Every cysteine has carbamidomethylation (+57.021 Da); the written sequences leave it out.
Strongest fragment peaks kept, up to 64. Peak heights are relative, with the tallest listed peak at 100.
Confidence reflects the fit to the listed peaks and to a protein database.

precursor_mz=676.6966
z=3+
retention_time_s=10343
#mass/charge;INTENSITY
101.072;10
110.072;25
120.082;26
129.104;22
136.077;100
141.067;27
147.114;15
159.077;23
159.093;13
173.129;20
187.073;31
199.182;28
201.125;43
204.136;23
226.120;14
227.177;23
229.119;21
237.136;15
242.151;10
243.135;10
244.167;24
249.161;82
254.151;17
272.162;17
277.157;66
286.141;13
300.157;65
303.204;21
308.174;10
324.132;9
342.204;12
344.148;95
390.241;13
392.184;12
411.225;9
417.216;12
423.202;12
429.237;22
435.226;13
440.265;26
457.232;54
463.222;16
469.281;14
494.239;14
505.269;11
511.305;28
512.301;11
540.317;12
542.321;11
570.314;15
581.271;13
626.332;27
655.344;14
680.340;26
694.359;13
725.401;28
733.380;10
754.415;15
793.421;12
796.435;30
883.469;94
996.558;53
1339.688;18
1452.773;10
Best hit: ADIYLLDDILSAVDAHVGK, high
Modified residues: none | Chemical formula: C91H146N22O30 | Source protein: Multiple drug resistance-associated protein-like transporter 1 (MLT1, Q5A762) | Position in protein: 823-841 | Neutral mass: 2027.068 Da | Order not fixed by the main ion series: A1-D2, D7-I9
Interpreted peaks: 110.072 (imm H), 129.104 (y1-H2O), 136.077 (imm Y), 147.114 (y1), 159.077 (a2), 173.129 (int(LS-CO)), 187.073 (b2), 199.182 (int(LL-CO)), 201.125 (int(LS)), 204.136 (y2), 227.177 (int(LL)), 229.119 (int(DI)), 237.136 (int(HV)), 249.161 (int(IY-CO)), 272.162 (a3), 277.157 (int(IY)), 286.141 (int(AVD)), 300.157 (b3), 303.204 (y3), 308.174 (int(AHV)), 324.132 (int(DAH)), 342.204 (int(LLD)), 344.148 (int(LDD)), 390.241 (int(IYL)), 392.184 (int(DIY)), 423.202 (int(VDAH)), 429.237 (int(DILS)), 435.226 (a4), 440.265 (y4), 457.232 (int(LLDD)), 463.222 (b4), 505.269 (int(DIYL)), 511.305 (y5), 626.332 (y6), 725.401 (y7), 796.435 (y8), 883.469 (y9), 996.558 (y10), 1339.688 (y13), 1452.773 (y14)

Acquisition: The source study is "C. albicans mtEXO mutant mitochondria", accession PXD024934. The material is from Candida albicans. The sample: material: isolated mitochondria; extract: FASP trypsin digest. Digestion protease: trypsin. Instrument used: LTQ Orbitrap Elite. Fragmentation used: HCD.